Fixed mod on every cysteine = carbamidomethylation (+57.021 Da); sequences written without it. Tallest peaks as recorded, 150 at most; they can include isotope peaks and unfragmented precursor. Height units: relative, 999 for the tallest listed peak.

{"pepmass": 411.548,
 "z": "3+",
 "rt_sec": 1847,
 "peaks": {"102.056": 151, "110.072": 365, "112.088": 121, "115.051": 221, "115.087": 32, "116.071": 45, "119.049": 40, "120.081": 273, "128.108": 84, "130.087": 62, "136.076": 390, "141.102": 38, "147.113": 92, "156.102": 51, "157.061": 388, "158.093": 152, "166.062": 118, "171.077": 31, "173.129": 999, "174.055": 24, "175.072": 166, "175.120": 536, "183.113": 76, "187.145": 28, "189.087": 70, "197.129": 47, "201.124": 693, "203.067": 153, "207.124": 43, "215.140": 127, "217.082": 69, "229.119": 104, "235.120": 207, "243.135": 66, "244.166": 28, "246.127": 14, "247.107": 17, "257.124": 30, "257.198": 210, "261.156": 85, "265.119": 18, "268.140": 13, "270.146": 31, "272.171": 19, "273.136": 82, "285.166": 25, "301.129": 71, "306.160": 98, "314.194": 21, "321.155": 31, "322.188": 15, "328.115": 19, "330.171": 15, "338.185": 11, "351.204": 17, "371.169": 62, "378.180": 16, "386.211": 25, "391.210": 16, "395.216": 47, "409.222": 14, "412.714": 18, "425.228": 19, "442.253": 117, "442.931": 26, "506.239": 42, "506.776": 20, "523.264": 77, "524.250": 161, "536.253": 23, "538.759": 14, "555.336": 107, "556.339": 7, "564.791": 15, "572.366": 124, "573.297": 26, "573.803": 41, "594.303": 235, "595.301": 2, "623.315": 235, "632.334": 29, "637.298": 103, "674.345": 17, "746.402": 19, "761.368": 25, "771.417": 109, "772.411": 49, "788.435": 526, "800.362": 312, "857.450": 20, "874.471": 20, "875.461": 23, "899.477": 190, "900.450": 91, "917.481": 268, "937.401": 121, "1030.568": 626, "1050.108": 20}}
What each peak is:
175.120 → y1 +R
572.366 → y4 +IQR
351.204 → y5++ +E
788.435 → y6 +S
917.481 → y7 +E
1030.568 → y8 +L
573.297 → y9++ +D
203.067 → b2 +SD
158.093 → y1-NH3
314.194 → y2-NH3
442.253 → y3-NH3
555.336 → y4-NH3
771.417 → y6-NH3
386.211 → y6-NH3++
899.477 → y7-H2O
900.450 → y7-NH3
506.776 → y8-H2O++
564.791 → y9-NH3++
175.072 → a2
102.056 → imm. E
112.088 → imm. R-NH3
556.339 → y4-NH3 13C
Putative peptide: SDLESEIQRR
Match confidence: 99%
Calculated mass: 1231.6157 Da | Matched intensity: 32% | Backbone bonds with an ion: 7 of 9

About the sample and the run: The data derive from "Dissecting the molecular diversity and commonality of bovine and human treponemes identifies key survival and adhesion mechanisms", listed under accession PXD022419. The sample: organism: Treponema sp. T19; material: cell pellet. Digestion: trypsin. MS used: Q Exactive.